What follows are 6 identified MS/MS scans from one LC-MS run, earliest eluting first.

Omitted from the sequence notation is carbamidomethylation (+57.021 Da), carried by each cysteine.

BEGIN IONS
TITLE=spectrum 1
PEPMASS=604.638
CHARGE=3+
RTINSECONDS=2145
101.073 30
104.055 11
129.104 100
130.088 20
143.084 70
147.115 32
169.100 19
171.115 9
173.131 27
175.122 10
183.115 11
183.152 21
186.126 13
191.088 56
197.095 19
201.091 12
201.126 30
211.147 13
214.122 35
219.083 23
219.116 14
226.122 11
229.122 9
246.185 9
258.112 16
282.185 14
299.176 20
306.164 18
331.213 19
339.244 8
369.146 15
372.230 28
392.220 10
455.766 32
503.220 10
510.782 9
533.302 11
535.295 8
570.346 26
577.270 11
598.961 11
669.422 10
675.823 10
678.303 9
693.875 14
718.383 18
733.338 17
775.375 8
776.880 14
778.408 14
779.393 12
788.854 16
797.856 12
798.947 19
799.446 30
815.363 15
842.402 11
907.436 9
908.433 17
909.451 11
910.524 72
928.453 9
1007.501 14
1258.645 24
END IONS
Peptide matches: {"KMSELADQMDKYPQK": 0.90}
Mods: none
Share of listed intensity explained: 22%
Ion assignments:
ion	m/z
y1	147.115
y3	372.230
y4	535.295
y13^2	776.880
y14^2	842.402
b7	775.375
y1-18	129.104
y1-17	130.088
parent-17^3	598.961
imm. Q	101.073
imm. M	104.055

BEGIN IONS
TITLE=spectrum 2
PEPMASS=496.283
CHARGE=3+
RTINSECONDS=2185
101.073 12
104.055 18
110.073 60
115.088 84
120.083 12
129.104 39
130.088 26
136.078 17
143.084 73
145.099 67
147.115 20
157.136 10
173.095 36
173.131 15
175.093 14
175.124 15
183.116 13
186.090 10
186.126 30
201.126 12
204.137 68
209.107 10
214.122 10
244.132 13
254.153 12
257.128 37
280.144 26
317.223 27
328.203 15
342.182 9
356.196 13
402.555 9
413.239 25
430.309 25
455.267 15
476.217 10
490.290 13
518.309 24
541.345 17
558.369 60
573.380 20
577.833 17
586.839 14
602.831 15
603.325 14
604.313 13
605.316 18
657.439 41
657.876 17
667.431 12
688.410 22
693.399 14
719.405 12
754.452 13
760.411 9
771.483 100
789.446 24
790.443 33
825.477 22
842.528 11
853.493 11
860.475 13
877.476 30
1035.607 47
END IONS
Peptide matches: {"TAAAHPIHDALTLR": 0.99}
Mods: none
Share of listed intensity explained: 30%
Ion assignments:
ion	m/z
y5	573.380
y6	688.410
y7	825.477
y7^2	413.239
y9	1035.607
y9^2	518.309
y10^2	586.839
y12^2	657.876
y13^2	693.399
b2	173.095
b3	244.132
y3-18^2	186.126
y10-18^2	577.833
a2	145.099
internal-AAA	214.122
internal-AAH	280.144
imm. H	110.073

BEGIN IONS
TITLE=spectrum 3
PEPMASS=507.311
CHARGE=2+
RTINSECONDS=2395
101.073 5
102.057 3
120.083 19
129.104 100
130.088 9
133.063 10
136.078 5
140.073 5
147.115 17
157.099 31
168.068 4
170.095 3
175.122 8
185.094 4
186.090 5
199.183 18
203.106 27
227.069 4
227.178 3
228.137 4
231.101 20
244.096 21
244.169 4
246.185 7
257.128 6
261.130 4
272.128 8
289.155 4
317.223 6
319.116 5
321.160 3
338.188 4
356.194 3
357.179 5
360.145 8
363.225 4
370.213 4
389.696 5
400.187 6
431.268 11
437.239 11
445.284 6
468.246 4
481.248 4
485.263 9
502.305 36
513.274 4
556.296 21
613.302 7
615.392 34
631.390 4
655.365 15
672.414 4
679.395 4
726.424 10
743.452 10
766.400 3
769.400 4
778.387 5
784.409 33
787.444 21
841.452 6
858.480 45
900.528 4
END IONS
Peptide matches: {"IIDVQGIQK": 0.90}
Mods: none
Share of listed intensity explained: 26%
Ion assignments:
ion	m/z
y1	147.115
y4	445.284
y6	672.414
y7	787.444
y8	900.528
b2	227.178
y1-18	129.104
y1-17	130.088
a2	199.183
imm. Q	101.073
Further peaks fit a co-eluting peptide: GVDQLANAVK (2+, m/z 507.79): b2 157.099, y2 246.185, b3 272.128, y3 317.223, b4 400.187, y4 431.268, y5 502.305, b5 513.274, y6 615.392, y7 743.452, b8 769.400, y8 858.480

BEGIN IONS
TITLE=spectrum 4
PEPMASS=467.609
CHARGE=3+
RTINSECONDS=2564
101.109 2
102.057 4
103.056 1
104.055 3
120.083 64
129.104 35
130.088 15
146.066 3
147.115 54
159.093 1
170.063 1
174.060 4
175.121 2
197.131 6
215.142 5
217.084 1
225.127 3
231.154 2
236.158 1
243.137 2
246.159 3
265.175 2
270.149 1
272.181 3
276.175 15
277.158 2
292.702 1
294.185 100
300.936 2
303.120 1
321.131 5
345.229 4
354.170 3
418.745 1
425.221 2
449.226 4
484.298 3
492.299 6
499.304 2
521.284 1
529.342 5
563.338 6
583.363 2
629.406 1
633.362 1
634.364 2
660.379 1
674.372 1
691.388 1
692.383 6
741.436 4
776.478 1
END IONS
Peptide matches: {"LRQTLEMPATLK": 0.90}
Mods: none
Share of listed intensity explained: 32%
Ion assignments:
ion	m/z
y1	147.115
y5	529.342
y5^2	265.175
y6	660.379
b4	499.304
b6	741.436
y1-18	129.104
y1-17	130.088
internal-PAT	270.149
imm. K	101.109
imm. E	102.057
imm. M	104.055

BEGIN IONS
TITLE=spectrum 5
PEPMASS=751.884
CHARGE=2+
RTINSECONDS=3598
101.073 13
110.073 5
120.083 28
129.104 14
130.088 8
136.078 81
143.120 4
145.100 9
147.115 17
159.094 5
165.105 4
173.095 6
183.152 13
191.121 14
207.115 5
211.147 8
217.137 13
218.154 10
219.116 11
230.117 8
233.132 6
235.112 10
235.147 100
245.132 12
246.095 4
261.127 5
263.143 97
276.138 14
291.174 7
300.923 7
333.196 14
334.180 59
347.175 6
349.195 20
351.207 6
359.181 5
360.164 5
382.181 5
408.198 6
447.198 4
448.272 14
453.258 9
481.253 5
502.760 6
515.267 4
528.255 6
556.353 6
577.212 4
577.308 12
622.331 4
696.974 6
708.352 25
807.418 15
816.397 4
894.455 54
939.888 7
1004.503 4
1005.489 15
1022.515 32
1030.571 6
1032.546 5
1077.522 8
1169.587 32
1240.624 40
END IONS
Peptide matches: {"VYAFQSVMEVMAK": 0.99}
Mods: none
Share of listed intensity explained: 79%
Ion assignments:
ion	m/z
y1	147.115
y2	218.154
y3	349.195
y5	577.308
y6	708.352
y7	807.418
y8	894.455
y9	1022.515
y10	1169.587
y11	1240.624
b2	263.143
b3	334.180
b4	481.253
y1-18	129.104
y1-17	130.088
y9-18	1004.503
y9-17	1005.489
y9-18^2	502.760
b2-18	245.132
a2	235.147
a4	453.258
internal-AF-28	191.121
internal-YA-28	207.115
internal-AF	219.116
internal-YA	235.112
internal-FQ	276.138
internal-AFQ	347.175
internal-VME	360.164
internal-YAF	382.181
internal-SVME	447.198
imm. Q	101.073
imm. F	120.083
imm. Y	136.078

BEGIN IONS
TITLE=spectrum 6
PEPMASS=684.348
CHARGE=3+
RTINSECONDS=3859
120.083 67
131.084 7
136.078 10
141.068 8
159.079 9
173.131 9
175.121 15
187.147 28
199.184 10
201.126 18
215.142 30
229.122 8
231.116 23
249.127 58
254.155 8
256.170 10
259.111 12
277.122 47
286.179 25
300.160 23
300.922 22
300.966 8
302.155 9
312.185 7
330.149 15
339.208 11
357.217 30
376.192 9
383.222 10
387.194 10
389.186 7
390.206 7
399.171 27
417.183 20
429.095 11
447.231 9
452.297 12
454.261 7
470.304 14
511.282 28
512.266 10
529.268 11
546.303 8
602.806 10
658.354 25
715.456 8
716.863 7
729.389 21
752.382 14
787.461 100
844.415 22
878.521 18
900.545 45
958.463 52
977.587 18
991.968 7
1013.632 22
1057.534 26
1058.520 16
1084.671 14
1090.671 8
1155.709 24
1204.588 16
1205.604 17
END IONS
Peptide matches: {"EFASLADIFVNDAFGAAHR": 0.99}
Mods: none
Share of listed intensity explained: 43%
Ion assignments:
ion	m/z
y1	175.121
y2	312.185
y3	383.222
y4	454.261
y5	511.282
y6	658.354
y7	729.389
y8	844.415
y9	958.463
y10	1057.534
y10^2	529.268
y11^2	602.806
y13^2	716.863
y14^2	752.382
b2	277.122
b2-18	259.111
b3-18	330.149
b4-18	417.183
a2	249.127
internal-LAD	300.160
internal-DIF	376.192
internal-SLAD	387.194
internal-ADIF	447.231
imm. F	120.083

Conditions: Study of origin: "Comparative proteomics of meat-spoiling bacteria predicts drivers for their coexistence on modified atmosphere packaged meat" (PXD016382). Experimental condition: material: bacterial cells; medium: meat simulation medium; time: exponential growth phase. Proteins were subjected to digestion with trypsin. Peptides were fragmented with HCD and the spectra were recorded on Q Exactive HF-X.